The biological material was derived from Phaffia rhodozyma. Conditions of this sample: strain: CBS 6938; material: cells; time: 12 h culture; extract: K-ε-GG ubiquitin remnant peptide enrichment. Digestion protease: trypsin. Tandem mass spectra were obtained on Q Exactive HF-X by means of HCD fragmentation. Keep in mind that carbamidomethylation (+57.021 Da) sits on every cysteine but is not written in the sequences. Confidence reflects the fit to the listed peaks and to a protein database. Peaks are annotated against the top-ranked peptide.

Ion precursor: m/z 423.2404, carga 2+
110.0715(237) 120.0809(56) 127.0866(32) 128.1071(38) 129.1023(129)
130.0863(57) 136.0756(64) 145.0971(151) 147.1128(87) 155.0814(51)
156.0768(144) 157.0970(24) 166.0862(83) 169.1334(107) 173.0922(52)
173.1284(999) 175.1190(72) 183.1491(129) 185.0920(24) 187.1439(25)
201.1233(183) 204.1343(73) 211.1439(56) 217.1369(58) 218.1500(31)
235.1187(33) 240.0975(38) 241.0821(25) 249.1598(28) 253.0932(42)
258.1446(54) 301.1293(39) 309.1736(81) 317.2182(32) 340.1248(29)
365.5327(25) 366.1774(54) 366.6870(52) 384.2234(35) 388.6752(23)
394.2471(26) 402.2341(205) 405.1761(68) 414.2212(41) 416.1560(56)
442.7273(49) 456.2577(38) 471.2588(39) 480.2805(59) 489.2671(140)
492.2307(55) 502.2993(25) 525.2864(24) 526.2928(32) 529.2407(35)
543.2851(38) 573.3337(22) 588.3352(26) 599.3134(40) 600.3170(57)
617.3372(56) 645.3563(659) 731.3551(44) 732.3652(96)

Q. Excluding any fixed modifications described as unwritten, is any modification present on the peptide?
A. Negative.

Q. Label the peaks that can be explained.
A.
ion	m/z
y1	147.1128
y2	218.1500
y4	402.2341
y5	489.2671
y6	588.3352
y7	645.3563
b2	201.1233
b3	258.1446
y1-H2O	129.1023
y1-NH3	130.0863
y4-H2O	384.2234
y5-H2O	471.2588
a2	173.1284
internal GV	157.0970
internal SP	185.0920

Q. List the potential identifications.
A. SIGVSPSAK
Certainty: secure, 99%
Likely co-fragmented peptide: IDHYLGK, 2+, precursor 423.23. Ions: y2 204.1343, y3 317.2182, b3 366.1774, y4 480.2805, b4 529.2407, y5 617.3372, y6 732.3652